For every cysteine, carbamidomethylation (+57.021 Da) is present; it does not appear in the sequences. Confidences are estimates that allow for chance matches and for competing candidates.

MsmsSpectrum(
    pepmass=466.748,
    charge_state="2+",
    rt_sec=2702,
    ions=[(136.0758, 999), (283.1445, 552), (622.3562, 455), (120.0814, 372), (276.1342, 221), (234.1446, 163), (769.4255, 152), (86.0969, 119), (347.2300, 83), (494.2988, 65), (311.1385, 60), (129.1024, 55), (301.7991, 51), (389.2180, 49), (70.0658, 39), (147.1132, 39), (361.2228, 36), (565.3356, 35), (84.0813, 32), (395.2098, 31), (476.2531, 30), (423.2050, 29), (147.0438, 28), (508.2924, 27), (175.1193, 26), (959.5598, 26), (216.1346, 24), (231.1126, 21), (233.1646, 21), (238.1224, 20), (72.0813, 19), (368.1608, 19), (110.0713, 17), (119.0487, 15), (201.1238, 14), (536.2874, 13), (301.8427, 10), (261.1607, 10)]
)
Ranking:
1. YFGAFISK | 0.99
Mods: none
Chemical formula: C47H65N9O11
Intensity explained: 90%
Bonds covered: 7 of 7
Organism: Sordaria macrospora
Precursor neutral mass: 931.481 Da
Interpreted peaks: {"147.1132": "y1+", "234.1446": "y2+", "347.2300": "y3+", "494.2988": "y4+", "565.3356": "y5+", "622.3562": "y6+", "769.4255": "y7+", "311.1385": "b2+", "368.1608": "b3+", "129.1024": "y1-H2O+", "216.1346": "y2-H2O+", "283.1445": "a2+", "201.1238": "internal IS", "233.1646": "internal FI-CO", "261.1607": "internal FI", "276.1342": "internal FGA", "389.2180": "internal GAFI", "423.2050": "internal FGAF", "84.0813": "imm(K-NH3)", "86.0969": "imm(L/I)", "120.0814": "imm(F)", "136.0758": "imm(Y)"}

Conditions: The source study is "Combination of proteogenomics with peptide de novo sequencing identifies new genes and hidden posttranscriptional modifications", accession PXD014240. Sample: Sordaria macrospora. The peptides come from proteins digested with trypsin.